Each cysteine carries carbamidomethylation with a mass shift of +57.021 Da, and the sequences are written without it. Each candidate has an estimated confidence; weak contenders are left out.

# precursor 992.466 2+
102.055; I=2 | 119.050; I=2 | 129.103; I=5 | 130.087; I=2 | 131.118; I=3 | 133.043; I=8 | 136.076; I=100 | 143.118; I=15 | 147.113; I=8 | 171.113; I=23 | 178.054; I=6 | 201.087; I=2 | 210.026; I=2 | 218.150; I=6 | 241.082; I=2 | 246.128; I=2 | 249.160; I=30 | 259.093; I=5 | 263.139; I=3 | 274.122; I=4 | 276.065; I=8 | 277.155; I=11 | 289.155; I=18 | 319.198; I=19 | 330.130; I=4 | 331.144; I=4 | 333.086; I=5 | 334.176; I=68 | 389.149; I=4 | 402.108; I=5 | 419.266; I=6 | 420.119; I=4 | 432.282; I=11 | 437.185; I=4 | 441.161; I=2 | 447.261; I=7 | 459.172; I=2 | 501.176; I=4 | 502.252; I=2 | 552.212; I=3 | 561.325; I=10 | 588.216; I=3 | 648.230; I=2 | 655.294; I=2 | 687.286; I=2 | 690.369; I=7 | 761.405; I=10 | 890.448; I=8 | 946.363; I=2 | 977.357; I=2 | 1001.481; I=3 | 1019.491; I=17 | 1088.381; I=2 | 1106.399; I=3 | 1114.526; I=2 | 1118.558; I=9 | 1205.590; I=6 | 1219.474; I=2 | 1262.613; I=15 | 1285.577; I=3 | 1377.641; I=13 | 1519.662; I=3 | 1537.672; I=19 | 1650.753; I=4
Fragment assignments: 136.076 -> Y immonium; 334.176 -> b(3); 249.160 -> YI-CO internal; 171.113 -> b(2); 1537.672 -> y(14); 319.198 -> y(3); 1019.491 -> y(9); 1262.613 -> y(12); 143.118 -> a(2); 1377.641 -> y(13); 432.282 -> y(4); 277.155 -> YI internal; 761.405 -> y(7); 561.325 -> y(5); 1118.558 -> y(10); 890.448 -> y(8); 276.065 -> CD internal; 133.043 -> C(cam) immonium; 147.113 -> y(1); 447.261 -> b(4); 690.369 -> y(6); 218.150 -> y(2); 419.266 -> a(4); 1205.590 -> y(11); 333.086 -> CDG internal; 129.103 -> y(1)-H2O; 259.093 -> EE internal; 274.122 -> IC internal; 389.149 -> ICD internal; 1650.753 -> y(15); 330.130 -> EEA internal; 437.185 -> YIC internal; 420.119 -> CDGS internal; 1001.481 -> y(9)-H2O; 552.212 -> YICD internal; 1519.662 -> y(14)-H2O; 263.139 -> VY internal; 459.172 -> EEAE internal; 130.087 -> y(1)-NH3; 201.087 -> EA internal; 102.055 -> E immonium; 241.082 -> EE-H2O internal; 246.128 -> IC-CO internal
Leading candidate: AVYICDGSVEEAEEITAK 99%
Modifications: only the fixed ones
Formula: C84H134N20O33S
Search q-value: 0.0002
Precursor neutral mass: 1982.917 Da
Stretches of unproven order: A1-V2

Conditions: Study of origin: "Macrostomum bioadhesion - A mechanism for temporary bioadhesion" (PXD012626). Organism(s): Macrostomum lignano. Sample conditions: strain: DV1; material: tail tissue; extract: deglycosylated. Digestion: trypsin. Fragmentation: HCD; instrument: Q Exactive.